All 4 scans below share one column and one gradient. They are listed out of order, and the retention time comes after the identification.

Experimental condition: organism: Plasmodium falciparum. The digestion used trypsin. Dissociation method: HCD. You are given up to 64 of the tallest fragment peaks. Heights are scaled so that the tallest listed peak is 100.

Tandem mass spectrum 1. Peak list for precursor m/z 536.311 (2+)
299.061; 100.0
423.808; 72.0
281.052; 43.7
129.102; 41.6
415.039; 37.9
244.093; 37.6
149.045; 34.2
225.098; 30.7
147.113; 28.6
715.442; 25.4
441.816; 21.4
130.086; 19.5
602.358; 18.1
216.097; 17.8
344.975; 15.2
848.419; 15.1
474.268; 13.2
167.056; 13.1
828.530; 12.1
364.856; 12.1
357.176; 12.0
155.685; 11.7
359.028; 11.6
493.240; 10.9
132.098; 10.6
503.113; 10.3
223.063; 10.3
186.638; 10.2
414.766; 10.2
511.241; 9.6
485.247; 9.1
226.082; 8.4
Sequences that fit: {"NEIIKNNVK": 0.99}
Fragment ions:
y1-H2O	129.102
y1-NH3	130.086
y1	147.113
a2	216.097
b2-H2O	226.082
b2	244.093
b3	357.176
y7 2+	414.766
y4	474.268
y5	602.358
y6	715.442
y7	828.530
Retention time: 16.0 min

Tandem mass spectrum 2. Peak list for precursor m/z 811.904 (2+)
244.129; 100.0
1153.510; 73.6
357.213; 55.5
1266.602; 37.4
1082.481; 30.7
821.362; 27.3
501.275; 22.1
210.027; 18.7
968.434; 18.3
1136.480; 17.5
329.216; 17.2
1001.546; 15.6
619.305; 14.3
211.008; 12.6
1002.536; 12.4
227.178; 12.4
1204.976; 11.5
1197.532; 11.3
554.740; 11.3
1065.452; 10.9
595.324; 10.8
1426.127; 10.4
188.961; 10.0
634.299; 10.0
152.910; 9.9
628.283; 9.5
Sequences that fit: {"SGVIIANFSDDKNDK": 0.99}
Fragment ions:
internal II	227.178
b3	244.129
a4	329.216
b4	357.213
y5	619.305
y7	821.362
y8	968.434
y9-NH3	1065.452
y9	1082.481
y10-NH3	1136.480
y10	1153.510
y11	1266.602
Retention time: 27.4 min

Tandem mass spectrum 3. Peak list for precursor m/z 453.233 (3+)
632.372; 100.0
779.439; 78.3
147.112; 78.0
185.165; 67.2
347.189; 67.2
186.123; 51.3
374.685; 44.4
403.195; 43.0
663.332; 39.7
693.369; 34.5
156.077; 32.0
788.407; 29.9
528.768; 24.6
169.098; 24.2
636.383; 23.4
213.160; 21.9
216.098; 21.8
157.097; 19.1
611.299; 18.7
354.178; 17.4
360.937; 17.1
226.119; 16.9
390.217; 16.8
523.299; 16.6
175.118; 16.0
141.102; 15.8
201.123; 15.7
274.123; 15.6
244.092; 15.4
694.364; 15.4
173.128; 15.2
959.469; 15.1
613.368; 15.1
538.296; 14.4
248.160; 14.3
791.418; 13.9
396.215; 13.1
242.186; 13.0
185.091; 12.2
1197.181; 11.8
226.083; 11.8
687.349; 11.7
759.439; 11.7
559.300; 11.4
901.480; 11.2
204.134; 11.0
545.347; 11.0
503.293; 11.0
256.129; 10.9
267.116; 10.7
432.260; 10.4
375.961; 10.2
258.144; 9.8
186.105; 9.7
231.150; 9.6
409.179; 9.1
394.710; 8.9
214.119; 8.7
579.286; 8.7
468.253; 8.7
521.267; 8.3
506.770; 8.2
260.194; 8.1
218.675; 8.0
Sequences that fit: {"NVNEITQHFQK": 0.99}
Fragment ions:
y1	147.112
a2	186.123
b2	214.119
y2-NH3	258.144
y6 2+	394.710
y8-H2O 2+	506.770
y4	559.300
y5	687.349
y6	788.407
y7	901.480
Retention time: 22.8 min

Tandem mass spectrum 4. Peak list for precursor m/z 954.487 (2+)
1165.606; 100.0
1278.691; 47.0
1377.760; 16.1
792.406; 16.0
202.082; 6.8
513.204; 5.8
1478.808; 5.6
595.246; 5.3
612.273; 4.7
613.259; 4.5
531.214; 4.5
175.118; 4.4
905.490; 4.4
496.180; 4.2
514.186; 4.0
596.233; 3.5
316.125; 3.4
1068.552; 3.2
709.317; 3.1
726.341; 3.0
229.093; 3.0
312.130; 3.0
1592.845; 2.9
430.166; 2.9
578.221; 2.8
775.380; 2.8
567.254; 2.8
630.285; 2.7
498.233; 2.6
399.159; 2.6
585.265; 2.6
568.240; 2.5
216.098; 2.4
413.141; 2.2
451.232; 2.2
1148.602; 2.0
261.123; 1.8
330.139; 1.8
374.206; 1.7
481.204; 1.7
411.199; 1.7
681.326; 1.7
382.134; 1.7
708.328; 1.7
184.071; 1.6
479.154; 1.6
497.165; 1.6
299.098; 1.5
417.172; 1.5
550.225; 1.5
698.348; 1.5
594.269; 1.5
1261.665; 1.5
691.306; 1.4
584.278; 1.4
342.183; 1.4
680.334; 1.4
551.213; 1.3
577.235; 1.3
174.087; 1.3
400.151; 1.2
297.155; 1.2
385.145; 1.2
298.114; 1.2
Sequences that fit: {"NSNNTVLPYLPMLFER": 0.99}
Fragment ions:
a2	174.087
y1	175.118
b2-H2O	184.071
b2	202.082
internal NT	216.098
internal NN	229.093
internal PY	261.123
b3-H2O	298.114
b3-NH3	299.098
internal NNT-H2O	312.130
b3	316.125
internal NNT	330.139
internal LPM	342.183
internal LPY	374.206
b4-NH3	413.141
internal SNNT	417.172
b4	430.166
y3	451.232
b5-H2O	513.204
b5-NH3	514.186
b5	531.214
b6-H2O	612.273
b6-NH3	613.259
b6	630.285
b7-NH3	726.341
y6-NH3	775.380
y6	792.406
y7	905.490
y8	1068.552
y9	1165.606
y10-NH3	1261.665
y10	1278.691
y11	1377.760
y12	1478.808
y13	1592.845
Retention time: 46.7 min